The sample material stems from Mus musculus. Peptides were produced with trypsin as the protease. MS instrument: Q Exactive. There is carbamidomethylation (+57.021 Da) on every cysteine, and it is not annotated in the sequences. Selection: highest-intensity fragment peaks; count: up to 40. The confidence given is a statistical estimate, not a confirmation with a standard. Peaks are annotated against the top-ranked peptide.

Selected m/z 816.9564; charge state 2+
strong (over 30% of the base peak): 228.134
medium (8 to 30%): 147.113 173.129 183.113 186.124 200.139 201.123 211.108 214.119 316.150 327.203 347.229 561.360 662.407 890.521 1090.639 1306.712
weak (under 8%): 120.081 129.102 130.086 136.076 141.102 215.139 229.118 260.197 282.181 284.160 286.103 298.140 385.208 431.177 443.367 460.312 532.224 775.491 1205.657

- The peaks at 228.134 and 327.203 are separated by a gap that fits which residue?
  Measured gap 99.069 versus residue mass 99.068: a match to valine (V).

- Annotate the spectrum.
  147.11,y1 +K
260.20,y2 +I
347.23,y3 +S
460.31,y4 +L
561.36,y5 +T
662.41,y6 +T
775.49,y7 +L
890.52,y8 +D
1090.64,y10 +SL
1205.66,y11 +D
1306.71,y12 +T
228.13,b2 +IN
327.20,b3 +V
129.10,y1-H2O
130.09,y1-NH3
211.11,b2-NH3
200.14,a2
173.13,internal-VT-CO
183.11,internal-VT-H2O
186.12,internal-NV-CO
201.12,internal-VT
214.12,internal-NV
215.14,internal-LT
229.12,internal-LD
298.14,internal-VTD-H2O
316.15,internal-VTD
431.18,internal-DSLD

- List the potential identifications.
  INVTDSLDLTTLSIK
P(correct): 99%

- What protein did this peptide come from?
  Titin (Ttn, A2ASS6), residues 25065 to 25079; the same sequence is also encoded elsewhere (other genes: 1).

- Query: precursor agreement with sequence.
  The m/z should be 816.9564 in theory, so the error is 0.0 ppm.

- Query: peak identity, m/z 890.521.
  That's y8 at m/z 890.521, in other words the last 8 residues (DLTTLSIK), charge 1+.